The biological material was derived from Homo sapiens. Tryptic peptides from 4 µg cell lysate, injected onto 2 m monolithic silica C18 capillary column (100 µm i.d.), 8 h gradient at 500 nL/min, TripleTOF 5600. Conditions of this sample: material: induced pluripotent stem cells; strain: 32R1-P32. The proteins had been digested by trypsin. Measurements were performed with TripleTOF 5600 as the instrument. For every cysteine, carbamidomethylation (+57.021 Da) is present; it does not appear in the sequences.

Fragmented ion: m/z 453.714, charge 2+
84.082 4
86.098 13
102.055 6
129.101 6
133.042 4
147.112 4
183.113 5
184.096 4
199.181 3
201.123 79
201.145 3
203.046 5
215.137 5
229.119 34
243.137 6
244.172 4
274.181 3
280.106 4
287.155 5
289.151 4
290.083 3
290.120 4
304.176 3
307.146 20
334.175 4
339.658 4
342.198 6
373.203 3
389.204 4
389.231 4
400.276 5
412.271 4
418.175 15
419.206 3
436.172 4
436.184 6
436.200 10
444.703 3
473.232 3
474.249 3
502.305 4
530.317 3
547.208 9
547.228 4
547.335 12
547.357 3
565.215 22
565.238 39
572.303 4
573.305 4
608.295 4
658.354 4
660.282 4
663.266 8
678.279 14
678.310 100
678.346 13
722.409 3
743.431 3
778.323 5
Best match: DLLEECK, 95%
Mods: only the fixed ones | Calculated monoisotopic mass: 905.4164 Da | Bonds covered: 5 of 6 | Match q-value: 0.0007 | Order not fixed by the main ion series: D1-L2
Annotation:
84.082 4 unassigned
86.098 13 L/I immonium
102.055 6 E immonium
129.101 6 y1-18
133.042 4 C(cam) immonium
147.112 4 y1
183.113 5 unassigned
184.096 4 unassigned
199.181 3 unassigned
201.123 79 a2
201.145 3 unassigned
203.046 5 unassigned
215.137 5 unassigned
229.119 34 b2
243.137 6 unassigned
244.172 4 unassigned
274.181 3 unassigned
280.106 4 unassigned
287.155 5 unassigned
289.151 4 unassigned
290.083 3 unassigned
290.120 4 y2-17
304.176 3 unassigned
307.146 20 y2
334.175 4 unassigned
339.658 4 y5(2+)
342.198 6 b3
373.203 3 unassigned
389.204 4 unassigned
389.231 4 unassigned
400.276 5 unassigned
412.271 4 unassigned
418.175 15 y3-18
419.206 3 unassigned
436.172 4 unassigned
436.184 6 y3
436.200 10 unassigned
444.703 3 p-18(2+)
473.232 3 unassigned
474.249 3 unassigned
502.305 4 unassigned
530.317 3 unassigned
547.208 9 y4-18
547.228 4 unassigned
547.335 12 unassigned
547.357 3 unassigned
565.215 22 unassigned
565.238 39 y4
572.303 4 unassigned
573.305 4 unassigned
608.295 4 unassigned
658.354 4 unassigned
660.282 4 unassigned
663.266 8 unassigned
678.279 14 unassigned
678.310 100 y5
678.346 13 unassigned
722.409 3 unassigned
743.431 3 unassigned
778.323 5 unassigned